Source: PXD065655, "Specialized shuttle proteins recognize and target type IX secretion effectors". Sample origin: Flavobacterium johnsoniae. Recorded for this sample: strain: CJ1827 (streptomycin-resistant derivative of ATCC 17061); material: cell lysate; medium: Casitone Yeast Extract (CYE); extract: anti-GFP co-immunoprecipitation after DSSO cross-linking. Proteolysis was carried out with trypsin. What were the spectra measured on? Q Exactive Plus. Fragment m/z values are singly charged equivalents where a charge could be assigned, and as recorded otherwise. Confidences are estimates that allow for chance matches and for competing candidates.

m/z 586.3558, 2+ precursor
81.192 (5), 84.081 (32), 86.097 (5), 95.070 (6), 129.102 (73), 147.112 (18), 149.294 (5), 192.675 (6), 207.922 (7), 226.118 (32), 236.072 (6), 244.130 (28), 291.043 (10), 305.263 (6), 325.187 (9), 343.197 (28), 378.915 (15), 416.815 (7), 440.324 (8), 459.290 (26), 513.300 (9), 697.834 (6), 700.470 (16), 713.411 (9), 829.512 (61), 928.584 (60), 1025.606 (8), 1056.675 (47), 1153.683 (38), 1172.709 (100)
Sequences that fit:
#1 DKVEIKPSKK (firm)
Modifications: none; Formula: C52H94N14O16; Mass error: -0.2 ppm; Intensity explained: 67%; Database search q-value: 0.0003; Neutral mass: 1170.697 Da; Stretches of unproven order: I5-K6, P7-K9
Interpreted peaks: 129.10 y1-H2O | 829.51 y7 | 928.58 y8 | 1056.68 y9 | 84.08 imm K-NH3 | 226.12 b2-H2O | 343.20 b3 | 244.13 b2 | 459.29 y4 | 147.11 y1 | 700.47 y6 | 325.19 b3-H2O | 513.30 b9++ | 713.41 b6 | 1025.61 b9 | 86.10 imm L/I